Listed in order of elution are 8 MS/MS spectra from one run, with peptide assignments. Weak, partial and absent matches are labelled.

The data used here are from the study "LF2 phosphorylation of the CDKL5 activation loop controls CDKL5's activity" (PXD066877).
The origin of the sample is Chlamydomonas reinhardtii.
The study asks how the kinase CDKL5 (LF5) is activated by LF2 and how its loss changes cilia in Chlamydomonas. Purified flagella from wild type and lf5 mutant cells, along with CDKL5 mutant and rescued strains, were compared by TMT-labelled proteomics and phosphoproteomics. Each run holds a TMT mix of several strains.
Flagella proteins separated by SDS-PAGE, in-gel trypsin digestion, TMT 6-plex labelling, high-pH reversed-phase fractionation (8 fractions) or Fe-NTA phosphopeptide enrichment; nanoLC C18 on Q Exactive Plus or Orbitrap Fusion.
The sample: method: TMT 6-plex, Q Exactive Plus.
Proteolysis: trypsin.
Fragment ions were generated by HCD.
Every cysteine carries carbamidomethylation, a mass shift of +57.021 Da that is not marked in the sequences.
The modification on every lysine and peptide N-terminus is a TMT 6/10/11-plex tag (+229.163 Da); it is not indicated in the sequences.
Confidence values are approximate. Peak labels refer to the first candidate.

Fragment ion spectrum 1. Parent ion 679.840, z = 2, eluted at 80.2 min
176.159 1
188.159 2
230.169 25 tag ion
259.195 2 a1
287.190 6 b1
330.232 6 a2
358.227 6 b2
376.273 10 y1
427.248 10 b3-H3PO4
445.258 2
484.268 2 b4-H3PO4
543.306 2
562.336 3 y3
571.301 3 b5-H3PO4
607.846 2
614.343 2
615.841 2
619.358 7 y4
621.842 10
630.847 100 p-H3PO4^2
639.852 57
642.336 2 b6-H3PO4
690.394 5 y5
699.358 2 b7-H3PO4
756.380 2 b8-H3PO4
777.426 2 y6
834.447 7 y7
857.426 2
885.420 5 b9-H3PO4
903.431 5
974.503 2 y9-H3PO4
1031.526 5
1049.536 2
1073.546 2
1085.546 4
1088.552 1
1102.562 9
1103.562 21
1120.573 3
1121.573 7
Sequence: GAS[+79.9663]GSAGGEK (confidence 0.98)
Intensity explained: 59%

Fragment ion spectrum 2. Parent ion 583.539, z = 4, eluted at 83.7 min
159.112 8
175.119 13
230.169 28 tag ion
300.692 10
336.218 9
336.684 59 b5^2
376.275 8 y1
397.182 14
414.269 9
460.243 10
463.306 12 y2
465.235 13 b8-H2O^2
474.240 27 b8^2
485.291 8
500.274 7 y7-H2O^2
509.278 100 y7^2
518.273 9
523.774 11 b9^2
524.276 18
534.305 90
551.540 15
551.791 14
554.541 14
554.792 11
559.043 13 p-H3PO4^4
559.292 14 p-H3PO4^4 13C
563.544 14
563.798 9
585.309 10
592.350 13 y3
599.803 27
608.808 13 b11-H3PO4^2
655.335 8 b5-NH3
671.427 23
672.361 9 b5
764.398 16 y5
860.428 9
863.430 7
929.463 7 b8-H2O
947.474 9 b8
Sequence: RGGGDSTSVST[+79.9663]PRGDESK (confidence 0.95)
Intensity explained: 51%

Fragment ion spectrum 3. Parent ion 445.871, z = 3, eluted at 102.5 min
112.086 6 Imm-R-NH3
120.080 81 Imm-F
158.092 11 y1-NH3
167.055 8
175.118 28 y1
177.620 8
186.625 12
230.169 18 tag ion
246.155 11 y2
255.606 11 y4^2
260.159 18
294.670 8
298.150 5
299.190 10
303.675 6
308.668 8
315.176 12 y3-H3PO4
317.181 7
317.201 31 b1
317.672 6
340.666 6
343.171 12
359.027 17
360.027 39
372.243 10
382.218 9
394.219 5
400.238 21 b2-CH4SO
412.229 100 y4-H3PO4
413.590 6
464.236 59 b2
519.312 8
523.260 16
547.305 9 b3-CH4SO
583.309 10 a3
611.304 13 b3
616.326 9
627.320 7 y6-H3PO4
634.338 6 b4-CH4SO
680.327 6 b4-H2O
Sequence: SM[+15.9949]FSQPS[+79.9663]AR (confidence 0.95)
Intensity explained: 66%

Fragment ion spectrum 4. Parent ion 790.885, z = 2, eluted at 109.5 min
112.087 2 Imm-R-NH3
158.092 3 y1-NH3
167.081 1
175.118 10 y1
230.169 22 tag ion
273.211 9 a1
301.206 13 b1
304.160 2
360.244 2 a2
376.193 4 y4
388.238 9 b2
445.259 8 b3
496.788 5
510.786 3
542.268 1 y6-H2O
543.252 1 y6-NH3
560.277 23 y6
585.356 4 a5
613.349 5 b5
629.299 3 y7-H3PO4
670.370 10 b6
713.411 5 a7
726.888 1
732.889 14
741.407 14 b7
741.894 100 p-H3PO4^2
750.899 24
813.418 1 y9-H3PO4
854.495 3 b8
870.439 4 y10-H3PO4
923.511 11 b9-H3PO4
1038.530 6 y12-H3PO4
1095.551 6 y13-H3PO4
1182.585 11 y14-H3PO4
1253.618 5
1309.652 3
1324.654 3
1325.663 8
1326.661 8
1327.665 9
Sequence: ASGPAGAIS[+79.9663]PSGGSR (confidence 0.99)
Intensity explained: 77%

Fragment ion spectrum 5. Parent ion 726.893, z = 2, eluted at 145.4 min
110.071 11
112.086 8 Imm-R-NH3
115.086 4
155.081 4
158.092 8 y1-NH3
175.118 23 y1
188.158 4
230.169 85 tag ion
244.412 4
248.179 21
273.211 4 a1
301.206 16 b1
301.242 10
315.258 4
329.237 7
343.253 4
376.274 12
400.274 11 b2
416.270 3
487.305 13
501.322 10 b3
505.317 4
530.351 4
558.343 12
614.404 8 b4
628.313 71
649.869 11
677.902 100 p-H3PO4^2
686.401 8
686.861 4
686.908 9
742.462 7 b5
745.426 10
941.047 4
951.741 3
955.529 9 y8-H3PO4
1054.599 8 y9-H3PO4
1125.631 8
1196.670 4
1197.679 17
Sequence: AVTLQQQLS[+79.9663]R (confidence 0.99)
Intensity explained: 52%

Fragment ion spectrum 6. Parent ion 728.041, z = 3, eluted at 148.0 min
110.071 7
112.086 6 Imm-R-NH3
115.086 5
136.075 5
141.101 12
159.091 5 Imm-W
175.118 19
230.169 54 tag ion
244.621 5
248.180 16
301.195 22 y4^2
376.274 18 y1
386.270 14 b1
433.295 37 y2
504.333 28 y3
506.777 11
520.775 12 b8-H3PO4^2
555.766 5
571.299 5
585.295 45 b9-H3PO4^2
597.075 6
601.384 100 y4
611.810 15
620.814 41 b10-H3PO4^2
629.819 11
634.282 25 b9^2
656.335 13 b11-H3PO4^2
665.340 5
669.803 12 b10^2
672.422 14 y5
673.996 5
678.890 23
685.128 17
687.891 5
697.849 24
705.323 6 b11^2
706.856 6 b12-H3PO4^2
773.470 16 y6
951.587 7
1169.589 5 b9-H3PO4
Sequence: RPSTS[+79.9663]GGWEAATAPAGK (confidence 0.55); alternatively RPS[+79.9663]TSGGWEAATAPAGK (confidence 0.25); alternatively RPST[+79.9663]SGGWEAATAPAGK (confidence 0.20)
The site of the modification is ambiguous.

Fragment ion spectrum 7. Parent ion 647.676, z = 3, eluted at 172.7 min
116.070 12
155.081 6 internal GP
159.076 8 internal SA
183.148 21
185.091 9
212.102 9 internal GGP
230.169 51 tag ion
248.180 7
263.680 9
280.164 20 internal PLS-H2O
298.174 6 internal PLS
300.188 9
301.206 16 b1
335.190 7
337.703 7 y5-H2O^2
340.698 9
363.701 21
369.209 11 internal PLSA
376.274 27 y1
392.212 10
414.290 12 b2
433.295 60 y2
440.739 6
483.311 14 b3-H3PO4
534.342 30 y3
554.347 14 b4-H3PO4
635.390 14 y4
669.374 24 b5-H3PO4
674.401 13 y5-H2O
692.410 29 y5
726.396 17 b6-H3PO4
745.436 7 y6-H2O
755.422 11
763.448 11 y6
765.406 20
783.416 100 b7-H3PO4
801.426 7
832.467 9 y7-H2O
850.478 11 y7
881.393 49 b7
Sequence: AIS[+79.9663]ADGGPLSAGTTGK (confidence 0.99)
Intensity explained: 78%

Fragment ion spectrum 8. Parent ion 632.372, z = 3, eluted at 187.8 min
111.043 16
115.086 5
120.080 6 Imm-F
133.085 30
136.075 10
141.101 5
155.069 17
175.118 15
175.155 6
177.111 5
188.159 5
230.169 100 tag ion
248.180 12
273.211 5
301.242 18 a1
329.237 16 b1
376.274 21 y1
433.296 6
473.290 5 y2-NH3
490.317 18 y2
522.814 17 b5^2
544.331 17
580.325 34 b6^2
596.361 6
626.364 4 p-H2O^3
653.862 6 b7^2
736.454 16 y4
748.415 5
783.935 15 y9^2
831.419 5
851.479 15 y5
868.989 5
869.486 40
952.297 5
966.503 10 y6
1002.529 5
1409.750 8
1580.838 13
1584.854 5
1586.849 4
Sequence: VGWKDDFVNK (confidence 0.99)
Intensity explained: 54%